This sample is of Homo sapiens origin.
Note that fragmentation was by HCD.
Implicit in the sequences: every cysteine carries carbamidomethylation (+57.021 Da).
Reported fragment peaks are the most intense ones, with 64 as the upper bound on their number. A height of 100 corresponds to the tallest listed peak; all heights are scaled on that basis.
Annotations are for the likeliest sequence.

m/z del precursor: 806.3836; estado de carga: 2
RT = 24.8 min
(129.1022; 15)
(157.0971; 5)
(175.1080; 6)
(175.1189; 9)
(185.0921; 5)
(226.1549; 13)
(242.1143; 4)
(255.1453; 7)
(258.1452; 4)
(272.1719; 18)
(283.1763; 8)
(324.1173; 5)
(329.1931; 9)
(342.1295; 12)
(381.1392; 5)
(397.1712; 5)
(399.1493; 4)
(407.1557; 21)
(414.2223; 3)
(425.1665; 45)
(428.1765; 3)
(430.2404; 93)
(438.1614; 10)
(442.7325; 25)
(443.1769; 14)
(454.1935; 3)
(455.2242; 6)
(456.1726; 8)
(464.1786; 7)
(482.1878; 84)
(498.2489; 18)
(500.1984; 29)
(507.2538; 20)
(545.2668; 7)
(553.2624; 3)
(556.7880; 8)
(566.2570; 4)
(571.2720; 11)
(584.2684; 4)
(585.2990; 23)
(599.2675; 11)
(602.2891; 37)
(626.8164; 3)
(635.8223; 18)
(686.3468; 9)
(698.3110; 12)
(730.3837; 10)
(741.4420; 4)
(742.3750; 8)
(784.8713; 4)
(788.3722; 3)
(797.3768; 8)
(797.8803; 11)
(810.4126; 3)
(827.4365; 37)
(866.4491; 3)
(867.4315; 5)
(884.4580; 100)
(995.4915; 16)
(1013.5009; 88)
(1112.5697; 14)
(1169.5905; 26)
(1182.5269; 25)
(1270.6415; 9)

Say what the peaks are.
- y1 +R, 175.1189
- y2 +P, 272.1719
- y3 +G, 329.1931
- y4 +T, 430.2404
- y5 +D, 545.2668
- y6 +G, 602.2891
- y7 +K, 730.3837
- y8 +P, 827.4365
- y8^2+, 414.2223
- y9 +G, 884.4580
- y9^2+, 442.7325
- y10 +E, 1013.5009
- y10^2+, 507.2538
- y11 +V, 1112.5697
- y11^2+, 556.7880
- y12 +G, 1169.5905
- y12^2+, 585.2990
- y13 +T, 1270.6415
- y13^2+, 635.8223
- y14^2+ +T, 686.3468
- b3 +(-17.03)-QET, 342.1295
- b4 +T, 443.1769
- b5 +G, 500.1984
- b6 +V, 599.2675
- b12, 1182.5269
- y2-17, 255.1453
- y8-17, 810.4126
- y9-18, 866.4491
- y9-17, 867.4315
- y10-18, 995.4915
- y10-18^2+, 498.2489
- y13-18^2+, 626.8164
- b3-18, 324.1173
- b4-18, 425.1665
- b5-18, 482.1878
- a6, 571.2720
- prec-18^2+, 797.3768
- int GV-28, 129.1022
- int GV, 157.0971
- int PK, 226.1549
- int TGV, 258.1452
- int GPK, 283.1763
- prec-18^2+ isotope, 797.8803

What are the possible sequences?
(-17.03)-QETTGVEGPKGDTGPR
Conf.: 0.99
Other candidates: none found

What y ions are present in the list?
y1, y2, y3, y4, y5, y6, y7, y8, y9, y10, y11, y12, y13 and y14.

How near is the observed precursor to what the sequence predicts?
The mass error is -0.6 ppm, as the calculated m/z is 806.3841.

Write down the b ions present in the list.
b3, b4, b5, b6 and b12.

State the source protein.
Collagen alpha-1(I) chain (COL1A1, P02452), residues 105 to 120.